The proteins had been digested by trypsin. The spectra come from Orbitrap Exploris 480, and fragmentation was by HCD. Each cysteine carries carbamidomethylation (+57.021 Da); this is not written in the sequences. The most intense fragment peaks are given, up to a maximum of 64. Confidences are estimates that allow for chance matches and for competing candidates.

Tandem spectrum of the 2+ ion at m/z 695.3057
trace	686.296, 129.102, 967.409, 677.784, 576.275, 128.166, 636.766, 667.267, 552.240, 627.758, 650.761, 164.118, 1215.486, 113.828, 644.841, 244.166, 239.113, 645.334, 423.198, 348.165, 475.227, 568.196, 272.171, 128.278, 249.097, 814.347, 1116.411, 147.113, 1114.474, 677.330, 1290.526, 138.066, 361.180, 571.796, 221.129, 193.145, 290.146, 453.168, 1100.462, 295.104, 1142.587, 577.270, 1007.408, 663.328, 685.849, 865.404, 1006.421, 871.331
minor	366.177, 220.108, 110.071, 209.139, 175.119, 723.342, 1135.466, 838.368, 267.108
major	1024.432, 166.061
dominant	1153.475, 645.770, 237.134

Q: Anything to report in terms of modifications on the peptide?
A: None.

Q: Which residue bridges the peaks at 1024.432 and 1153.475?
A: That is a gap of 129.043, so it matches glutamate (E) (residue mass 129.043).

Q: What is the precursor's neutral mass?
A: With 1.00728 as the proton mass, (m/z − 1.00728) × 2 = 1388.597 Da.

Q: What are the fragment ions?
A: 175.119 [y1 +R] | 290.146 [y2 +D] | 361.180 [y3 +A] | 475.227 [y4 +N] | 576.275 [y5 +T] | 723.342 [y6 +F] | 838.368 [y7 +D] | 967.409 [y8 +E] | 1024.432 [y9 +G] | 1153.475 [y10 +E] | 1290.526 [y11 +H] | 645.770 [y11^2+] | 237.134 [b2 +VH] | 366.177 [b3 +E] | 423.198 [b4 +G] | 552.240 [b5 +E] | 667.267 [b6 +D] | 1100.462 [b10] | 1215.486 [b11 +D] | 1006.421 [y9-H2O] | 1007.408 [y9-NH3] | 1135.466 [y10-H2O] | 636.766 [y11-H2O^2+] | 348.165 [b3-H2O] | 209.139 [a2] | 686.296 [p-H2O^2+] | 239.113 [HE-CO internal] | 249.097 [HE-H2O internal] | 267.108 [HE internal] | 110.071 [H immonium]

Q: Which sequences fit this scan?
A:
  VHEGEDFTNADR [near certain, 99%]

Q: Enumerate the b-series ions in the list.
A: b2, b3, b4, b5, b6, b10 and b11.

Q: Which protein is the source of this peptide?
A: Elongation factor G (fusA_2, A0A6N2VNU6, Bacteroides intestinalis), residues 327 to 338 (other genes whose proteins hold it: 4).

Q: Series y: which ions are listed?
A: y1, y2, y3, y4, y5, y6, y7, y8, y9, y10 and y11.